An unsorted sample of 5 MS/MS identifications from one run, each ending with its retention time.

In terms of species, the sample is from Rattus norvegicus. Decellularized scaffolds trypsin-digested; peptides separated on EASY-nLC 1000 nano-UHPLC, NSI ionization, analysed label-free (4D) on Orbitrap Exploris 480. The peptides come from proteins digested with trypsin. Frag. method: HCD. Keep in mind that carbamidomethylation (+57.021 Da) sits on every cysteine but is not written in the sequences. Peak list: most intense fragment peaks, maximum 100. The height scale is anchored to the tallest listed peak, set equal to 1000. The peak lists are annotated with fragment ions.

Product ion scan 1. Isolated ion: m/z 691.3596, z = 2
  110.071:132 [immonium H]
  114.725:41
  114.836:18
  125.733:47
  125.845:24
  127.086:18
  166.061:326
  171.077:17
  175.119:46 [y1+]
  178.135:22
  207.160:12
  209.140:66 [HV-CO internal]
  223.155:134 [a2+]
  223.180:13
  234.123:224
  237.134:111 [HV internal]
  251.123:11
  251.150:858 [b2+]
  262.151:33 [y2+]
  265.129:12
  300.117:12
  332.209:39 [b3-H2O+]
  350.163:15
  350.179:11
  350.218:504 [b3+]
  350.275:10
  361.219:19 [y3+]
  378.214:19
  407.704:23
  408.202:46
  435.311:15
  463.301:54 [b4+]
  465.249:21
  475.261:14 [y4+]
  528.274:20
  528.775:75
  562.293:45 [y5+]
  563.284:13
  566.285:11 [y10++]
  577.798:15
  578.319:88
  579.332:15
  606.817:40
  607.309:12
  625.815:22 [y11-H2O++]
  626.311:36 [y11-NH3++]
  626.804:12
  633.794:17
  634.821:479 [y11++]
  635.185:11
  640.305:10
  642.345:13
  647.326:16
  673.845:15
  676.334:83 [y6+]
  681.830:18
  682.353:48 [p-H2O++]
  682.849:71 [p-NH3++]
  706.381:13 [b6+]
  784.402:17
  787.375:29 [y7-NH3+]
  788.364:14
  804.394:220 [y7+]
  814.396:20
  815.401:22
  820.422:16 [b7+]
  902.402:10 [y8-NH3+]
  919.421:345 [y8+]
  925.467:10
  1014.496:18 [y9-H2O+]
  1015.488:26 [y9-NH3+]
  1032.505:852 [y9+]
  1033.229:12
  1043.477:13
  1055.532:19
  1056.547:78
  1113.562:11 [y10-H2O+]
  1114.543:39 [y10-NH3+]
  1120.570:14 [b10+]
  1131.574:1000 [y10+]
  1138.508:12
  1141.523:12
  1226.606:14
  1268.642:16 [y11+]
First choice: IHVLDQNSNVSR (prob. 0.99)
Retention time: 13.8 min

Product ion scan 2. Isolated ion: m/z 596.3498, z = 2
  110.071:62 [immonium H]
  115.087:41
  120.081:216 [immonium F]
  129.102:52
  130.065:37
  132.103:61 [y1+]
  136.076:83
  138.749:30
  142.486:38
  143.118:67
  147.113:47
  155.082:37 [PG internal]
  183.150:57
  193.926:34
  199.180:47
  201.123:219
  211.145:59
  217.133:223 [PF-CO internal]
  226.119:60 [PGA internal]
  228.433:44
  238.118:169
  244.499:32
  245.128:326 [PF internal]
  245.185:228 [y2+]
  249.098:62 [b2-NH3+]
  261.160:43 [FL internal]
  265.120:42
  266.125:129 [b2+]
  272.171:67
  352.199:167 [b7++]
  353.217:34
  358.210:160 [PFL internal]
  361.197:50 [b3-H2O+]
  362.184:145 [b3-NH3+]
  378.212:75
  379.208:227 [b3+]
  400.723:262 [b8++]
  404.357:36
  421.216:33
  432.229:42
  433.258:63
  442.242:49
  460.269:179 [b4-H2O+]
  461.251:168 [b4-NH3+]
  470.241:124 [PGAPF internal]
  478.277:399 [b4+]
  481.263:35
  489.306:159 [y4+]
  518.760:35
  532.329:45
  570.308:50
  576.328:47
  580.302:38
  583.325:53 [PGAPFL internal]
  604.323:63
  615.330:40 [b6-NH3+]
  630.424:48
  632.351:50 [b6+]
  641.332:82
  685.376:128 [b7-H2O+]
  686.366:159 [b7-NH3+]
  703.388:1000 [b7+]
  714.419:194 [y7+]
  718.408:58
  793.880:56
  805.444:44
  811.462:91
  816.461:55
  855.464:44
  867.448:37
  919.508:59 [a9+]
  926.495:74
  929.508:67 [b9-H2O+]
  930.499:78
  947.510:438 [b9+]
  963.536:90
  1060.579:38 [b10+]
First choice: QHLVPGAPFLL (prob. 0.99)
Retention time: 83.6 min

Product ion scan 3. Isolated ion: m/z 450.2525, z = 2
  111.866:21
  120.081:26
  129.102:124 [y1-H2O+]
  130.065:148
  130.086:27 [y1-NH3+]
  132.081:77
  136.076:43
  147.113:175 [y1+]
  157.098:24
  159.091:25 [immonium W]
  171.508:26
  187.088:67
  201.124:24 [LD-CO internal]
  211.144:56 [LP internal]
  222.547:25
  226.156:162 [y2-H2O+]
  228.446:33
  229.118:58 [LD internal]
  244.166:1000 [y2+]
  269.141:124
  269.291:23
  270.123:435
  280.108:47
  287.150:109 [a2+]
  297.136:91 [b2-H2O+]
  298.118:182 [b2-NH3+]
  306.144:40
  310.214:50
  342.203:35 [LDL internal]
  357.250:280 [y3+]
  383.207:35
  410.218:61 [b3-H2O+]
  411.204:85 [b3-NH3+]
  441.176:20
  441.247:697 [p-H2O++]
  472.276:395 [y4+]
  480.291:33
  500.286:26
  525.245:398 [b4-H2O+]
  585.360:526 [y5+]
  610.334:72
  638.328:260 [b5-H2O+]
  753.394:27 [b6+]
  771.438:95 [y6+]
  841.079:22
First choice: QWLDLPK (prob. 0.99)
Retention time: 56.9 min

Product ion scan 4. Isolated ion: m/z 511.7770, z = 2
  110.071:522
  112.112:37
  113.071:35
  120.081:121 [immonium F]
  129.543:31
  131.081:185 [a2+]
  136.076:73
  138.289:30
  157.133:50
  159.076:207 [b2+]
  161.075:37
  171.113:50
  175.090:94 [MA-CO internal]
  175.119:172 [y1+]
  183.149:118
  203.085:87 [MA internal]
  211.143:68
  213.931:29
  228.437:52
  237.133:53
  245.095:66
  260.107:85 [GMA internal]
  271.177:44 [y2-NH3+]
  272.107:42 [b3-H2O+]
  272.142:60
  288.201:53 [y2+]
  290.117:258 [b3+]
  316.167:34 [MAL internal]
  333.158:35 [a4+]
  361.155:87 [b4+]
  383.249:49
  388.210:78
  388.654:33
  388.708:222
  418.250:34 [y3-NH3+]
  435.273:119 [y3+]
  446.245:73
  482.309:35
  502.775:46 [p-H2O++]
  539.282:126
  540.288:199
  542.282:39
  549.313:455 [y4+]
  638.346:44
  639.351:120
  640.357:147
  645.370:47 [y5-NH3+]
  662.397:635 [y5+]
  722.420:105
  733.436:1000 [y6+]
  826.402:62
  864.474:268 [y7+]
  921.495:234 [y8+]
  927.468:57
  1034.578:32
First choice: TGMALNFIR (prob. 0.99)
Retention time: 82.8 min

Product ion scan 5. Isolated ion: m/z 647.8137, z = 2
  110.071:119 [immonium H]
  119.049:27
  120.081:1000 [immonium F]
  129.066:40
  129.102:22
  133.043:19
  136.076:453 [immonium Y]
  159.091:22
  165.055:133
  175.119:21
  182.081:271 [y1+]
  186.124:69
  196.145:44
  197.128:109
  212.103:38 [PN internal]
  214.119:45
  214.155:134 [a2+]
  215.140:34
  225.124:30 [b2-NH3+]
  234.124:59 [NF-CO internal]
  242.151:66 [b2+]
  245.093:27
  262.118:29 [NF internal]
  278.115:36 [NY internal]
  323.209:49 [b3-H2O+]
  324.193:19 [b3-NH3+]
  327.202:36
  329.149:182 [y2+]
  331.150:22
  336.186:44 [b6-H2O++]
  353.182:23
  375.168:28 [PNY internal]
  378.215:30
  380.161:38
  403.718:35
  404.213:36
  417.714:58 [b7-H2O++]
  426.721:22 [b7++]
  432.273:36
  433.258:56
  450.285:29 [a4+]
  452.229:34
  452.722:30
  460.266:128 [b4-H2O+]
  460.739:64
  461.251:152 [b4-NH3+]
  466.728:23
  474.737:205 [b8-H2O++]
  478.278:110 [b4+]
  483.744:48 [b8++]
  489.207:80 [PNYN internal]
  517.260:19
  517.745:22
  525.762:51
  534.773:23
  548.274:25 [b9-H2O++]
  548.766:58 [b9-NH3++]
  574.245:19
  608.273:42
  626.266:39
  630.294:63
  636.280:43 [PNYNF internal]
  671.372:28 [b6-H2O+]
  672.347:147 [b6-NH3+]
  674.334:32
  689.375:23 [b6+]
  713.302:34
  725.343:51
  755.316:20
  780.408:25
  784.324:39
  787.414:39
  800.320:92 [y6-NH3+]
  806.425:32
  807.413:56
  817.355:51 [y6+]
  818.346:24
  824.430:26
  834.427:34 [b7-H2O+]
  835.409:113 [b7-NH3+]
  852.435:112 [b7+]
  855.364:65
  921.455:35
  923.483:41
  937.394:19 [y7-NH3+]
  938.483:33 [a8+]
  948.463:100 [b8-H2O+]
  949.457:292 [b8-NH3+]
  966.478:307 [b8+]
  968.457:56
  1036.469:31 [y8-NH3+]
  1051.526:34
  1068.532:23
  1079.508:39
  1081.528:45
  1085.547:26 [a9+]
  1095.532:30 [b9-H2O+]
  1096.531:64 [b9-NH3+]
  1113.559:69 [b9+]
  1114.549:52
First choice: QIVHPNYNFY (prob. 0.99)
Retention time: 48.8 min